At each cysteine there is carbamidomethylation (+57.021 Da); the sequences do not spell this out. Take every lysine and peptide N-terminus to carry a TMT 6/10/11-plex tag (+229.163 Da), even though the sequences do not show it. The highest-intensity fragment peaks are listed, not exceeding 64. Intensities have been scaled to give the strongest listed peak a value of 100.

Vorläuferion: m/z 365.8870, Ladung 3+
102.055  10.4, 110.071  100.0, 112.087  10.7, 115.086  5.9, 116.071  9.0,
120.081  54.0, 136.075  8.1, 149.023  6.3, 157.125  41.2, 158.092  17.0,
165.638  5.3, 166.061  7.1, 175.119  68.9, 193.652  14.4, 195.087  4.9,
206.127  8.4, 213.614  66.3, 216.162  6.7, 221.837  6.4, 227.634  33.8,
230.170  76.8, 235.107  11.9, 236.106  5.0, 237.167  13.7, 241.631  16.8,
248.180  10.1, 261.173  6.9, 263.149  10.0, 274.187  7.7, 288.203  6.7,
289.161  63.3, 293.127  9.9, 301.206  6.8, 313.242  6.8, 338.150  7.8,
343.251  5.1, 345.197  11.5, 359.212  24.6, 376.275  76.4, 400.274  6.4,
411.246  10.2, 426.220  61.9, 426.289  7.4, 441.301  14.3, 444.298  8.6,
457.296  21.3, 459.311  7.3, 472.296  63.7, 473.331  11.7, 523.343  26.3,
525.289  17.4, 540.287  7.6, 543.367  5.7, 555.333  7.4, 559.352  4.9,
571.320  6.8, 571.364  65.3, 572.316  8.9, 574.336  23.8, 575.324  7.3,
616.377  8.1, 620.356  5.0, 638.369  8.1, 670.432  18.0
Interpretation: AVGVEHVR (99%)
Modifications: only the fixed ones
Monoisotopic mass: 1094.6399 Da
Intensity explained: 27%
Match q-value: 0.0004
Source protein: Indolepyruvate oxidoreductase subunit IorA (iorA, A0ABX6NCR0)
Residues: 525-532
Protein's organism: Oceanidesulfovibrio marinus
Order not shown by the fragments: none
Assigned peaks: 102.055 E immonium | 110.071 H immonium | 112.087 R-NH3 immonium | 158.092 y1-NH3 | 175.119 y1 | 206.127 y3²⁺ | 230.170 tag ion | 274.187 y2 | 301.206 b1 | 400.274 b2 | 411.246 y3 | 457.296 b3 | 540.287 y4

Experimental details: Origin (species): Oceanidesulfovibrio marinus. Sample details: run type: fraction series; strain: CS1; material: cells. Peptides were produced with trypsin as the protease. For these measurements the instrument was Q Exactive Plus and fragmentation was done by HCD.